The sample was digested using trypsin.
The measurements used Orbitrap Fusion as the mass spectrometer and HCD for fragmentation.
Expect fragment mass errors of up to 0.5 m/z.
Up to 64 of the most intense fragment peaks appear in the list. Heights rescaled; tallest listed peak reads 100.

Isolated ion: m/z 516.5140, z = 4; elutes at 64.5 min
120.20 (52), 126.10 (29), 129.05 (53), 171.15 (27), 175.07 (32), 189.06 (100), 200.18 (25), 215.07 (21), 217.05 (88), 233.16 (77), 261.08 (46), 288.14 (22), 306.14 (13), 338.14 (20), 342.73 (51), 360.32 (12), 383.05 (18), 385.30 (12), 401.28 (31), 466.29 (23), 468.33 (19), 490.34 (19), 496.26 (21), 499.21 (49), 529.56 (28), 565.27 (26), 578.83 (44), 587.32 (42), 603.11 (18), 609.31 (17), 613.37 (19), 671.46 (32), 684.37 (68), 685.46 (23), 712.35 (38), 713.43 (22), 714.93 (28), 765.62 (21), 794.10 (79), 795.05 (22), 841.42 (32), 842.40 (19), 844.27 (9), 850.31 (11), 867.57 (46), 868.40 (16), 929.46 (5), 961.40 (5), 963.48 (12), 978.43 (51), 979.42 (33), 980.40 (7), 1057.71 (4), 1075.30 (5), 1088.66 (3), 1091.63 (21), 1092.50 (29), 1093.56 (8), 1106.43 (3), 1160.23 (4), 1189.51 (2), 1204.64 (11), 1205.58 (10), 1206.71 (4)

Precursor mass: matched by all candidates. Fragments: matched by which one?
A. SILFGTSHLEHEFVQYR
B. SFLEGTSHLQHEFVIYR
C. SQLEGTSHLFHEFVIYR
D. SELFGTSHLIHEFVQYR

The answer is D.

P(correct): 0.99
Peak labels: 175.07 [y1 +R], 338.14 [y2 +Y], 466.29 [y3 +Q], 565.27 [y4 +V], 712.35 [y5 +F], 841.42 [y6 +E], 978.43 [y7 +H], 1091.63 [y8 +I], 1204.64 [y9 +L], 671.46 [y10^2+ +H], 714.93 [y11^2+ +S], 765.62 [y12^2+ +T], 794.10 [y13^2+ +G], 529.56 [y13^3+], 867.57 [y14^2+ +F], 578.83 [y14^3+], 217.05 [b2 +SE], 961.40 [y7-NH3], 189.06 [a2], 603.11 [y9^2+ or b11-H2O^2+], 120.20 [imm. F], 713.43 [y5 iso1], 842.40 [y6 iso1], 979.42 [y7 iso1], 1205.58 [y9 iso1]